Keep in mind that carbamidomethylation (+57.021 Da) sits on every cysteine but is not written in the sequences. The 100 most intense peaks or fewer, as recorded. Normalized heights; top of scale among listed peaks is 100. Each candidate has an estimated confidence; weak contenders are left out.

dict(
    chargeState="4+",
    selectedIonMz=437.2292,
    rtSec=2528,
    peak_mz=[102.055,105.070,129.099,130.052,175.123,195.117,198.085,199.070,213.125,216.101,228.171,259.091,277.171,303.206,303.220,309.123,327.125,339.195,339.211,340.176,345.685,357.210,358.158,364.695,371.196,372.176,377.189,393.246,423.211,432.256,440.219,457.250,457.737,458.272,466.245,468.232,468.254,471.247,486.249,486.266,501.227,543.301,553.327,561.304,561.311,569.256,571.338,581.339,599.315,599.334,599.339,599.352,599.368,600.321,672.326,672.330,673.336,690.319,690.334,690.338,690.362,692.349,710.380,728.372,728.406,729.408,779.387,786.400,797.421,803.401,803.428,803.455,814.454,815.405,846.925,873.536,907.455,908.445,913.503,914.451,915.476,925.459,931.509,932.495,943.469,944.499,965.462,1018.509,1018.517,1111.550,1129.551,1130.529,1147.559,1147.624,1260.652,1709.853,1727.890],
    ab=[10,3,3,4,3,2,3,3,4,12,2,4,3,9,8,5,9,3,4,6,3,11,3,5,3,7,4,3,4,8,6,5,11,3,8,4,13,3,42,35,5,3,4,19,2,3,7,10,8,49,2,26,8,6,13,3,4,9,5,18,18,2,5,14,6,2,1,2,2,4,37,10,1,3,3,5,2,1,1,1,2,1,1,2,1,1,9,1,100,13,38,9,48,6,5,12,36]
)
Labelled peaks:
m/z 432.256: y3
m/z 561.304: y4
m/z 690.338: y5
m/z 803.428: y6
m/z 466.245: y7^2
m/z 1018.517: y8
m/z 340.176: y8^3
m/z 1147.559: y9
m/z 1260.652: y10
m/z 228.171: b2
m/z 357.210: b3
m/z 486.249: b4
m/z 599.339: b5
m/z 728.372: b6
m/z 364.695: b6^2
m/z 815.405: b7
m/z 943.469: b8
m/z 786.400: b13^2
m/z 672.330: y5-H2O
m/z 914.451: y7-NH3
m/z 457.737: y7-NH3^2
m/z 1129.551: y9-H2O
m/z 1130.529: y9-NH3
m/z 468.254: b4-H2O
m/z 581.339: b5-H2O
m/z 710.380: b6-H2O
m/z 925.459: b8-H2O
m/z 915.476: a8
m/z 259.091: EE internal
m/z 358.158: VEE internal
m/z 372.176: EEL internal
m/z 471.247: VEEL internal
m/z 102.055: imm E
Peptide: KVEELESQLEEEKR
Confidence: 0.99
Next best: nothing close
Molecular formula: C73H124N20O29; Calculated mass: 1744.8843 Da; Precursor mass error: +1.9 ppm; Explained intensity: 51%; Source protein: Merlin/moesin/ezrin/radixin (D915_005937, A0A4E0RBC1); Residues: 288-301; Taxon: Fasciola hepatica; Precursor neutral mass: 1744.888 Da

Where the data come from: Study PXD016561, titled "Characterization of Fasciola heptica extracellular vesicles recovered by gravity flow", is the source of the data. Species: Fasciola hepatica. Experimental condition: material: extracellular vesicles from excretory-secretory products; time: adult stage, 5 h culture; extract: gravity flow dialysis isolation. Proteins were digested with trypsin.